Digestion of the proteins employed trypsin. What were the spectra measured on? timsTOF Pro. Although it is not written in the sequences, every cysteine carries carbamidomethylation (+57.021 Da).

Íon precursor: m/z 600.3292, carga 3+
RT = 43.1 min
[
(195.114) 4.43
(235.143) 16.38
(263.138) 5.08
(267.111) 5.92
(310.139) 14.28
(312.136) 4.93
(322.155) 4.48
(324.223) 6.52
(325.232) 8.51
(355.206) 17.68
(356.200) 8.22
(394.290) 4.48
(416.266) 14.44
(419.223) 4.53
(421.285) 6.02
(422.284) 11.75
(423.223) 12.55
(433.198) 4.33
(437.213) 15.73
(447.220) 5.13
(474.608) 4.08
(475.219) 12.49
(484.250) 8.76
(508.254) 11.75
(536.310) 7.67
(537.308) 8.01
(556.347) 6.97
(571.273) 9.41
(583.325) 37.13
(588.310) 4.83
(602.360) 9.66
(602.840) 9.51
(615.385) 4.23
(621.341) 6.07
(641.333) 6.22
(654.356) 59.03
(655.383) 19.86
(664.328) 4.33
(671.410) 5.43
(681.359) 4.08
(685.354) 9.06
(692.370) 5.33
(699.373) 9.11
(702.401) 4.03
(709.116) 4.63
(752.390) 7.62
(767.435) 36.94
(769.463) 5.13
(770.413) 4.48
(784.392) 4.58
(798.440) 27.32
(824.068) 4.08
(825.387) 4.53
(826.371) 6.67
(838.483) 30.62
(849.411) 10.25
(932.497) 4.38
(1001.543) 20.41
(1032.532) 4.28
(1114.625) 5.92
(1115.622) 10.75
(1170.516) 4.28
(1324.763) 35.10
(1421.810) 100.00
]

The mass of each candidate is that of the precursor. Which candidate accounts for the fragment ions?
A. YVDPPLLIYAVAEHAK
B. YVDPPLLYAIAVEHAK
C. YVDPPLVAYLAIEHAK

B
In terms of matched b and y ions, the counts are 11 for A, 15 for B and 8 for C.

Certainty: 99%
Marked peaks: [(195.114, "int PP"), (235.143, "a2"), (263.138, "b2"), (310.139, "int DPP"), (355.206, "y3"), (423.223, "int DPPL"), (437.213, "int AVEH"), (447.220, "a4"), (474.608, "y13^3+"), (475.219, "b4"), (484.250, "y4"), (583.325, "y5"), (654.356, "y6"), (655.383, "int PPLLYA"), (671.410, "int PLLYAI"), (685.354, "b6"), (702.401, "y13-H2O^2+"), (767.435, "y7"), (798.440, "b7"), (838.483, "y8"), (1001.543, "y9"), (1032.532, "b9"), (1114.625, "y10"), (1324.763, "y12"), (1421.810, "y13")]